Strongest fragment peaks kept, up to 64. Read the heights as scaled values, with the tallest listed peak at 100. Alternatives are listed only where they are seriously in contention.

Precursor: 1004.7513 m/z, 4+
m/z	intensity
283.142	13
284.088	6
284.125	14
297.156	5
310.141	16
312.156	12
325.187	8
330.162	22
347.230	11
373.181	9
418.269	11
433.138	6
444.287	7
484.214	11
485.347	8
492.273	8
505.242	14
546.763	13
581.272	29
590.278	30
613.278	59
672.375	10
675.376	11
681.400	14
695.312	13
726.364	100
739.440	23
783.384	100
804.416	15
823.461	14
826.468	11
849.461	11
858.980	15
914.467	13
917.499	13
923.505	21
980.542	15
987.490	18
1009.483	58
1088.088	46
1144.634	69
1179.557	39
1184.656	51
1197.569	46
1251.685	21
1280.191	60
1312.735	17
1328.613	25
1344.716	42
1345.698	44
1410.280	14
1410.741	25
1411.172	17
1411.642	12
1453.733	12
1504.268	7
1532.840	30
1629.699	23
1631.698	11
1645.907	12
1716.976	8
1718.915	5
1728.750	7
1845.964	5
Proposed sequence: (+42.01)-MRGPELGPETSMEGDVLDTLEALGYKGPLLEEQALSK
Chance of being right: 0.99
PTMs: acetylation on the N-terminus
Chemical formula: C174H283N43O61S2
Calculated monoisotopic mass: 4014.9806 Da
Precursor mass error: -1.1 ppm
From protein: Protein FAM98B (Fam98b, Q80VD1)
Precursor neutral mass: 4014.976 Da
Fragment ions:
284.125	int. GPE
312.156	b2-H2O
330.162	b2
347.230	y3
418.269	y4
433.138	int. MEGD
505.242	b9²⁺
546.763	b10-H2O²⁺
590.278	b11-H2O²⁺
613.278	b5
675.376	y6
726.364	b6
783.384	b7
804.416	y7
823.461	y15²⁺
858.980	y16²⁺
917.499	y8
923.505	y17²⁺
1009.483	b9
1088.088	y20²⁺
1144.634	y21²⁺
1179.557	b11-H2O
1184.656	y11
1197.569	b11
1251.685	y23²⁺
1280.191	y24²⁺
1312.735	y12
1328.613	b12
1344.716	y25²⁺
1453.733	y27²⁺
1504.268	y28²⁺
1532.840	y14
1629.699	b15
1645.907	y15
1716.976	y16
1728.750	b16

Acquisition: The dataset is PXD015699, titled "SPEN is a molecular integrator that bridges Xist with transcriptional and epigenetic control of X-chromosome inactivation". The sample was prepared from Mus musculus. The sample: material: nuclear extract; extract: GFP-trap immunoprecipitate. The digestion used trypsin. Spectra were acquired by HCD fragmentation; the instrument was Q Exactive HF-X.